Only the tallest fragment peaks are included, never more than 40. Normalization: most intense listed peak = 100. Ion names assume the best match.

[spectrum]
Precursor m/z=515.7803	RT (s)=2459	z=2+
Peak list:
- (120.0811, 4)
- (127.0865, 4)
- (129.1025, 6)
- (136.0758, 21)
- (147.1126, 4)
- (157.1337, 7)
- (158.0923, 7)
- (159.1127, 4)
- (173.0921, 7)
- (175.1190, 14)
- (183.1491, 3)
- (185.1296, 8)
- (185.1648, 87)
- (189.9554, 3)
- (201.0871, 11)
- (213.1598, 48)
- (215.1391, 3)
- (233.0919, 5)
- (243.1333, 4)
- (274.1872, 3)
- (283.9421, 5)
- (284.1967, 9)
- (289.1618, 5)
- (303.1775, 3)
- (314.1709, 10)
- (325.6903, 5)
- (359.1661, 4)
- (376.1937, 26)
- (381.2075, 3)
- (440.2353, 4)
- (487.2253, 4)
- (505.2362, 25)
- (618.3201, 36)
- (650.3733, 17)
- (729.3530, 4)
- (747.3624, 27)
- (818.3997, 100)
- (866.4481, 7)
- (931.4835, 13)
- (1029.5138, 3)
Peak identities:
| m/z | ion |
|---|---|
| 175.1190 | y1 |
| 289.1618 | y3 |
| 376.1937 | y4 |
| 505.2362 | y5 |
| 618.3201 | y6 |
| 747.3624 | y7 |
| 818.3997 | y8 |
| 931.4835 | y9 |
| 213.1598 | b2 |
| 284.1967 | b3 |
| 158.0923 | y1-NH3 |
| 359.1661 | y4-NH3 |
| 487.2253 | y5-H2O |
| 729.3530 | y7-H2O |
| 185.1648 | a2 |
| 157.1337 | LA-CO internal |
| 173.0921 | AE-CO internal |
| 185.1296 | LA internal |
| 201.0871 | AE internal |
| 215.1391 | EL-CO internal |
| 243.1333 | EL internal |
| 314.1709 | LAE internal |
Best match: VLAELESGGR (secure)
Calculated monoisotopic mass: 1029.5455 Da | Explained intensity: 81% | Bond coverage: 8 of 9 | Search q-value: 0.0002 | Protein match: 40S ribosomal protein S19 (PTSG_00237, F2TVX0) | Order not fixed by the main ion series: none

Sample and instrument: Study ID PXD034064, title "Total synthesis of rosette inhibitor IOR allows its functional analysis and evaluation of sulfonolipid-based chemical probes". The peptides result from digestion with trypsin.